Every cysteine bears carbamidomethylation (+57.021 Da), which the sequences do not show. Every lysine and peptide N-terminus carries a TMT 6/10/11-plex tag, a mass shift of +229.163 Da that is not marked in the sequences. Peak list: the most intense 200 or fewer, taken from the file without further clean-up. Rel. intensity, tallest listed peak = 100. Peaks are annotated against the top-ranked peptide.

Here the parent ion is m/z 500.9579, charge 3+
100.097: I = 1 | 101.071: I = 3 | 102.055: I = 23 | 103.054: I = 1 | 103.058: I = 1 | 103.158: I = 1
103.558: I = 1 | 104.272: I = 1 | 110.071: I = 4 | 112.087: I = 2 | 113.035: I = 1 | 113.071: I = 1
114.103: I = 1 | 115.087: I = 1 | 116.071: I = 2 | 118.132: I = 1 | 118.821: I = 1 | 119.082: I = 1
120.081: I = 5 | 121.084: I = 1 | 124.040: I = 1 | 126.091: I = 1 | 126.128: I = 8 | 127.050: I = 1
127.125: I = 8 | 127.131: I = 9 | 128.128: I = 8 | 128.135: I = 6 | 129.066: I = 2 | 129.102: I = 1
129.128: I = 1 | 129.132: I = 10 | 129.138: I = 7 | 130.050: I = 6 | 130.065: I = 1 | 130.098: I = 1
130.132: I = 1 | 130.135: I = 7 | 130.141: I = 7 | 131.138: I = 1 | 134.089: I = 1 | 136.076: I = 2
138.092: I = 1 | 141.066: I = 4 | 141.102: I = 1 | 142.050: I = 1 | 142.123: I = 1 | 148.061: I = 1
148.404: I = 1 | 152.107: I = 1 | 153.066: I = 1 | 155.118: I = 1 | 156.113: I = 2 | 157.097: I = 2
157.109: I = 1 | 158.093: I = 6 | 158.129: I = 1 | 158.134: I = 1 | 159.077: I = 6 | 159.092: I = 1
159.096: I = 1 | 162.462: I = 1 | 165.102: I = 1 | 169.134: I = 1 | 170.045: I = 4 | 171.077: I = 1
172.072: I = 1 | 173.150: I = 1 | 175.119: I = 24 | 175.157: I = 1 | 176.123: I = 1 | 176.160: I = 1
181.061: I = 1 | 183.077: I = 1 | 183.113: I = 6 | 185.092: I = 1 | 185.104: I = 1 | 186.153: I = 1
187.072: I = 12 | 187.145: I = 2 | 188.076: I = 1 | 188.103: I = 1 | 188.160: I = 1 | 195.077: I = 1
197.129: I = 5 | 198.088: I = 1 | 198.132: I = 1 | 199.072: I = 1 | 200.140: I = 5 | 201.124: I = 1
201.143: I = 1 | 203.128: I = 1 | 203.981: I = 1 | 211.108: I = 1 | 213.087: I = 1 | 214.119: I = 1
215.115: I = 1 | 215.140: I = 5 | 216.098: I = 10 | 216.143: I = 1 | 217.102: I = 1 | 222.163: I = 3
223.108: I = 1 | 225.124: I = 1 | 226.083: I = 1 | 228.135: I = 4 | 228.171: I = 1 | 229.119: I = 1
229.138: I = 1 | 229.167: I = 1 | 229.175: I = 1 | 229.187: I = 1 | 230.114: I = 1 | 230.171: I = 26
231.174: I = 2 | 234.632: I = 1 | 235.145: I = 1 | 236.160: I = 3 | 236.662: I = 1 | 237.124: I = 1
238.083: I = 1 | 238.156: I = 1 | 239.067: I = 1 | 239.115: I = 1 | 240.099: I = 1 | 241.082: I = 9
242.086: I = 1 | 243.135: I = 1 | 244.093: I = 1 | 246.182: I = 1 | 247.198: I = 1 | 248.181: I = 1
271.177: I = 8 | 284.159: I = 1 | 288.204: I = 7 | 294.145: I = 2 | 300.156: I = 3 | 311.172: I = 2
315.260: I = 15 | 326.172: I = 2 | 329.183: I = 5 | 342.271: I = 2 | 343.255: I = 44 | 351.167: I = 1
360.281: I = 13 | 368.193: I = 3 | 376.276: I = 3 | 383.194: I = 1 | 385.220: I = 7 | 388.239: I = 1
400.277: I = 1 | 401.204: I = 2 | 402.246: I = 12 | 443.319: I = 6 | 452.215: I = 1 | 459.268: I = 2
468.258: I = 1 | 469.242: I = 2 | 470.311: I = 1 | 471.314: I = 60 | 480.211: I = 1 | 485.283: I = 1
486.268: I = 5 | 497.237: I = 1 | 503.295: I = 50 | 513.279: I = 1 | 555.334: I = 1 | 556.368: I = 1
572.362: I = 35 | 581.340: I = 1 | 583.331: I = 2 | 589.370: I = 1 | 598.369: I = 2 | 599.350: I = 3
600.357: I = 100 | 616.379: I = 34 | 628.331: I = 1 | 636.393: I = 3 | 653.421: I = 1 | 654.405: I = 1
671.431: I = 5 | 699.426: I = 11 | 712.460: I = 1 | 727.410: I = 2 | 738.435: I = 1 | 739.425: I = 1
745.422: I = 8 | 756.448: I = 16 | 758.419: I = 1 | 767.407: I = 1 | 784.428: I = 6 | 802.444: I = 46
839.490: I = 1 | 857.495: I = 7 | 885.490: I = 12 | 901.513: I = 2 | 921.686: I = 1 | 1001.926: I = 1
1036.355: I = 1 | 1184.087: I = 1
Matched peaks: 175.119 is y1 +R, 288.204 is y2 +L, 402.246 is y3 +N, 503.295 is y4 +T, 616.379 is y5 +I, 745.422 is y6 +E, 802.444 is y7 +G, 901.513 is y8 +V, 343.255 is b1 +I, 471.314 is b2 +Q, 600.357 is b3 +E, 699.426 is b4 +V, 756.448 is b5 +G, 885.490 is b6 +E, 157.109 is y1-H2O, 158.093 is y1-NH3, 271.177 is y2-NH3, 385.220 is y3-NH3, 485.283 is y4-H2O, 486.268 is y4-NH3, 598.369 is y5-H2O, 599.350 is y5-NH3, 727.410 is y6-H2O, 784.428 is y7-H2O, 583.331 is b3-NH3, 738.435 is b5-H2O, 739.425 is b5-NH3, 315.260 is a1, 443.319 is a2, 572.362 is a3, 671.431 is a4, 857.495 is a6, 129.102 is int VG-CO, 157.097 is int VG, 159.077 is int GE-CO, 187.072 is int GE, 187.145 is int IT-CO, 188.103 is int TN-CO, 197.129 is int IT-H2O, 198.088 is int TN-H2O, 200.140 is int NL-CO, 201.124 is int EV-CO, 211.108 is int EV-H2O, 215.140 is int IT, 216.098 is int TN, 225.124 is int EI-H2O, 228.135 is int NL, 229.119 is int EV, 243.135 is int EI, 300.156 is int GEI, 311.172 is int ITN-H2O, 329.183 is int ITN, 401.204 is int GEIT, 101.071 is Imm-Q, 102.055 is Imm-E, 112.087 is Imm-R-NH3, 230.171 is whole tag, 126.128 is tag reporter, 127.125 is tag reporter, 127.131 is tag reporter, 128.128 is tag reporter, 128.135 is tag reporter, 129.128 is tag reporter, 129.132 is tag reporter, 129.138 is tag reporter, 130.132 is tag reporter, 130.135 is tag reporter, 130.141 is tag reporter, 131.138 is tag reporter, 103.058 is Imm-E+i, 176.123 is y1+i, 188.076 is int GE+i, 198.132 is int IT-H2O+i, 201.143 is int NL-CO+i, 216.143 is int IT+i, 217.102 is int TN+i, 229.138 is int NL+i, 231.174 is whole tag+i
Leading candidate: IQEVGEITNLR (secure)
Molecular formula: C62[13C]4H114N17[15N]O21
Precursor error: +0.5 ppm
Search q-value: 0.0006
Protein match: Laminin subunit beta-3 (LAMB3, Q13751)
Species: Homo sapiens
Neutral mass: 1499.852 Da

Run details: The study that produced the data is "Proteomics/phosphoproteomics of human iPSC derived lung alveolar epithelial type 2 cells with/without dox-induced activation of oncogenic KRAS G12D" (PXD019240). The sample originates from Homo sapiens. Sample conditions: strain: iPSC line with NKX2-1 GFP and SFTPC tdTomato reporters; material: iPSC-derived alveolar epithelial type 2 cells; genotype: doxycycline-inducible KRAS G12D in AAVS1; extract: whole proteome; tmt mix: doxycycline vs vehicle. Peptides were generated by digestion with trypsin. Data acquired on Q Exactive HF-X. The software merged each recognised isotope cluster into one peak at charge 1.